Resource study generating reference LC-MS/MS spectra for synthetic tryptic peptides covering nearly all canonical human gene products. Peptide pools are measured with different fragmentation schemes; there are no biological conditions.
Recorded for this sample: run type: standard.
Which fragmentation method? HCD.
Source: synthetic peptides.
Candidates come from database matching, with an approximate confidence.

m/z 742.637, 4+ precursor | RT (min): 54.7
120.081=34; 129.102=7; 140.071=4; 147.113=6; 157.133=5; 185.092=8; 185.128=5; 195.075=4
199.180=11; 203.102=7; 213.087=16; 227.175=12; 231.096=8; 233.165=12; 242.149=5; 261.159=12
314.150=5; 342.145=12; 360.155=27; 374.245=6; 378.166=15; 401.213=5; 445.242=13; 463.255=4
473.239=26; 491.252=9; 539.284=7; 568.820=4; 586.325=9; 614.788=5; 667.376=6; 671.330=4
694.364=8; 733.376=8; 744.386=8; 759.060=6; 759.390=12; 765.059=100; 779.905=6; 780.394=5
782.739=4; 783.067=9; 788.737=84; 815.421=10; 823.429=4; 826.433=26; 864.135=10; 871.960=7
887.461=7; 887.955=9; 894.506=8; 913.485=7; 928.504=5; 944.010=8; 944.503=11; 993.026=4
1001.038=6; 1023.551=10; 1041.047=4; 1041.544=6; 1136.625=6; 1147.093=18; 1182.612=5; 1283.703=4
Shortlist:
#1 ETFLLAPDGHLQFSQFLENLKQTYK: very strong
Modified residues: none
Ion assignments:
mz,ion
120.081,imm(F)
129.102,y1-H2O
147.113,y1
157.133,internal LA-CO
185.128,internal LA
199.180,internal LL-CO
203.102,a2
213.087,b2-H2O
227.175,internal LL
231.096,b2
233.165,internal FL-CO
242.149,internal LQ
261.159,internal FL
360.155,b3-H2O
374.245,internal FLL
378.166,b3
463.255,a4
473.239,b4-H2O
491.252,b4
539.284,y4
568.820,y9²⁺
586.325,b5-H2O
667.376,y5
694.364,y17³⁺
765.059,y19³⁺
788.737,y20³⁺
823.429,y13²⁺
826.433,y21³⁺
864.135,y22³⁺
887.461,b8
894.506,y7
944.010,y15²⁺
1023.551,y8
1041.047,y17²⁺
1041.544,y17²⁺+i
1136.625,y9
1147.093,y19²⁺
1182.612,y20²⁺
1283.703,y10